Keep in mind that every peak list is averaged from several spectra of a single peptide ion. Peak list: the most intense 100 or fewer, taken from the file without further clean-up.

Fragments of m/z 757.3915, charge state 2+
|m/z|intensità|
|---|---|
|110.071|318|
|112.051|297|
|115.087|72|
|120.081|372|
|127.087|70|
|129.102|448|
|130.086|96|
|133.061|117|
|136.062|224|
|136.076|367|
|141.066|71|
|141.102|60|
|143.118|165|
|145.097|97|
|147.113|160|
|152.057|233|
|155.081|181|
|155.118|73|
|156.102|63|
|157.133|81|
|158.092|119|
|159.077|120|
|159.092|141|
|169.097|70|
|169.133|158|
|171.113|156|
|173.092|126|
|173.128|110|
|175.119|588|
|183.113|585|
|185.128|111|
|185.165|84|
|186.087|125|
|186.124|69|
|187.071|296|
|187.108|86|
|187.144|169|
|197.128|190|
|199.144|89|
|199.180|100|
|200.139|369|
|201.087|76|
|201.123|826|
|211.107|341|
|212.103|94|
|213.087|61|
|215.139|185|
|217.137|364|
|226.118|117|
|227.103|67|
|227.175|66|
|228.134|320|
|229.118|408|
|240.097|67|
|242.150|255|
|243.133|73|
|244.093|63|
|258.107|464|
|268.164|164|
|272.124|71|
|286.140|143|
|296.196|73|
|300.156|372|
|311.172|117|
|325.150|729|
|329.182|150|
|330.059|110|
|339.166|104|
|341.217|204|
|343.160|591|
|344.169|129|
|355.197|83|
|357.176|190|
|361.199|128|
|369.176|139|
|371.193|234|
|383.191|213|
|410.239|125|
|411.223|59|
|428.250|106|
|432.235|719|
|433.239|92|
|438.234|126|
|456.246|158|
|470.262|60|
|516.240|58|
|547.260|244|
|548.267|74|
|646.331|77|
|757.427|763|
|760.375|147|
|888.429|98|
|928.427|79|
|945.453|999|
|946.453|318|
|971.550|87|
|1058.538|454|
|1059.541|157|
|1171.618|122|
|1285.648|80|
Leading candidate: EVNLLGQNVN(+0.98)AWR (firm, 99%)
Mods: deamidation on N10
Formula: C66H104N20O21
Calculated monoisotopic mass: 1512.7685 Da
Explained intensity: 41%
Protein match: tRNA-2-methylthio-N(6)-dimethylallyladenosine synthase (miaB, P0AEI1)
Residues: 195-207
Protein's organism: Escherichia coli
Labelled peaks: 945.453 -> y8, 201.123 -> a2, 325.150 -> b3-H2O, 432.235 -> y3, 343.160 -> b3, 175.119 -> y1, 1058.538 -> y9, 229.118 -> b2, 211.107 -> b2-H2O, 946.453 -> y8 iso1, 547.260 -> y4, 341.217 -> int. NLL, 456.246 -> b4, 1059.541 -> y9 iso1, 760.375 -> y6, 286.140 -> int. VN(+0.98)A, 159.092 -> immonium W, 344.169 -> y2-NH3, 361.199 -> y2, 438.234 -> b4-H2O, 1171.618 -> y10, 158.092 -> y1-NH3, 428.250 -> a4, 888.429 -> y7, 433.239 -> y3 iso1, 928.427 -> y8-NH3, 646.331 -> y5, 548.267 -> y4 iso1

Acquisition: Sample species: Escherichia coli. Frag. method: HCD.